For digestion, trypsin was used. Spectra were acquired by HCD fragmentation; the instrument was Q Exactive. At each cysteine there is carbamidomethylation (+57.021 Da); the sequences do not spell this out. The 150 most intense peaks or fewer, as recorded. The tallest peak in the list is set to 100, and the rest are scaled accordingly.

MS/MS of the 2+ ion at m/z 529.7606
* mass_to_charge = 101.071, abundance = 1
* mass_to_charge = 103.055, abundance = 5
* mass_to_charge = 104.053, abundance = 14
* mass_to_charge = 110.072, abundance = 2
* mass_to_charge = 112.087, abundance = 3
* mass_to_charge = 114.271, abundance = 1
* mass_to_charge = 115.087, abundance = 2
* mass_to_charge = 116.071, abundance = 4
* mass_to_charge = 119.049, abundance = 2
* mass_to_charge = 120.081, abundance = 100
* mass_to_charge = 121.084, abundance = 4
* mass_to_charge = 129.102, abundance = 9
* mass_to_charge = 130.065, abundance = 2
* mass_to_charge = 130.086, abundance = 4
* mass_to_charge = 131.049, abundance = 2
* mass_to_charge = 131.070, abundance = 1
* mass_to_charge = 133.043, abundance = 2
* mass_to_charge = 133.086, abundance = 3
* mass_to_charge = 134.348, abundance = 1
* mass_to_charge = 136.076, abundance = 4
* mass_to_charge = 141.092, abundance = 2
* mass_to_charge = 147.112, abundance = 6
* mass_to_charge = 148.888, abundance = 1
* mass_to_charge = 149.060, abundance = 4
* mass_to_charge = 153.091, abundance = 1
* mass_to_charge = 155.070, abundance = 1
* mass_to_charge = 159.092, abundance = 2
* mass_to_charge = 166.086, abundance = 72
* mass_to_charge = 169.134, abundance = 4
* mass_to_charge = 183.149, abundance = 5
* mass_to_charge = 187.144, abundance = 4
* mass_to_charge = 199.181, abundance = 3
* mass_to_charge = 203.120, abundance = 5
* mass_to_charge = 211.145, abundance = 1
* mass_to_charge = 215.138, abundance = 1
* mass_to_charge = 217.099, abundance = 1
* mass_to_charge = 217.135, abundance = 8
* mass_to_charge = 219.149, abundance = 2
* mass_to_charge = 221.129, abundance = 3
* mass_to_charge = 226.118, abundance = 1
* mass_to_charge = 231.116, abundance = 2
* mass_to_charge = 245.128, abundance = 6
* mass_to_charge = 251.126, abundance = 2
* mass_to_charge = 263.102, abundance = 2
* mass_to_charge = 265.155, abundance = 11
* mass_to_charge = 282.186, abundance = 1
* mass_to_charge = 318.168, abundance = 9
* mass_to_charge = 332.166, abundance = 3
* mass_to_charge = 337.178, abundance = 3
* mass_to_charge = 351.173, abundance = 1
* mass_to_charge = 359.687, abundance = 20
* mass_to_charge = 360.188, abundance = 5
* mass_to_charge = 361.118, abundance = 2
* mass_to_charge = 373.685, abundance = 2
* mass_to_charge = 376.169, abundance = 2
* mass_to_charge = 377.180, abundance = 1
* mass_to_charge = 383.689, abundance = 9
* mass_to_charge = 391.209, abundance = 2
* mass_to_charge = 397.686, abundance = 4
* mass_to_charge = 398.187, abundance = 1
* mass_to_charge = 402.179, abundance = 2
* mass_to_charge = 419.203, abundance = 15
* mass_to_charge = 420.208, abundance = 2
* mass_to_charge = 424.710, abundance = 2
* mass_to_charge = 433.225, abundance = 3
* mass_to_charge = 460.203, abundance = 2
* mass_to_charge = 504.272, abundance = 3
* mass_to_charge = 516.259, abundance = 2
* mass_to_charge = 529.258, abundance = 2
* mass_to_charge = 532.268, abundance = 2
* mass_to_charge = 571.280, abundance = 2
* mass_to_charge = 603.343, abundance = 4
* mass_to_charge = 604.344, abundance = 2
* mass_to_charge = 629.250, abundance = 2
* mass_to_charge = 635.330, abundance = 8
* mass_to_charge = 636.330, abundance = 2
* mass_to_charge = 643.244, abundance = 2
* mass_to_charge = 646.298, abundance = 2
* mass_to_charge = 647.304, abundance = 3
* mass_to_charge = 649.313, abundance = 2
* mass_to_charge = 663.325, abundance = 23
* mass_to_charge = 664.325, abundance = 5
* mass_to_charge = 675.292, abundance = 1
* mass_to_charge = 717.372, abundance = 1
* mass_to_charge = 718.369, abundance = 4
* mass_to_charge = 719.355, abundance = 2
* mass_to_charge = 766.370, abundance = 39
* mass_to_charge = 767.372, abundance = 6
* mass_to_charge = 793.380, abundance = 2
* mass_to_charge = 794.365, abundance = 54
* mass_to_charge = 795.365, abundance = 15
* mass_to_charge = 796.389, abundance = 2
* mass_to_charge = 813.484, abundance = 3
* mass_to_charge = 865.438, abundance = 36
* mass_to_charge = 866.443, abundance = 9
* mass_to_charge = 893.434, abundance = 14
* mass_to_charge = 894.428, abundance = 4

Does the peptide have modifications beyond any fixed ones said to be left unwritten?
Nope.

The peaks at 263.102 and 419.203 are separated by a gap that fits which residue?
The distance between the peaks is 156.101, which fits the residue mass of arginine (R), 156.101.

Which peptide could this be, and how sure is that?
FDRPFMVF 0.98

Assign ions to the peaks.
104.053 = Imm-M | 112.087 = Imm-R-NH3 | 120.081 = Imm-F | 121.084 = Imm-F isotope | 166.086 = y1 | 203.120 = MV-CO internal | 217.135 = PF-CO internal | 231.116 = MV internal | 245.128 = PF internal | 263.102 = b2 | 265.155 = y2 | 332.166 = b5 2+ | 376.169 = PFM internal | 391.209 = a3 | 397.686 = b6 2+ | 398.187 = b6 2+ isotope | 402.179 = b3-NH3 | 419.203 = b3 | 420.208 = b3 isotope | 516.259 = b4 | 532.268 = RPFM internal | 635.330 = a5 | 636.330 = a5 isotope | 646.298 = b5-NH3 | 663.325 = b5 | 664.325 = b5 isotope | 766.370 = a6 | 767.372 = a6 isotope | 794.365 = b6 | 795.365 = b6 isotope | 865.438 = a7 | 866.443 = a7 isotope | 893.434 = b7

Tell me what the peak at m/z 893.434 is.
The ion observed at m/z 893.434 is b7. It represents the first 7 residues (FDRPFMV), charge 1+.

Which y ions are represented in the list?
y1 and y2.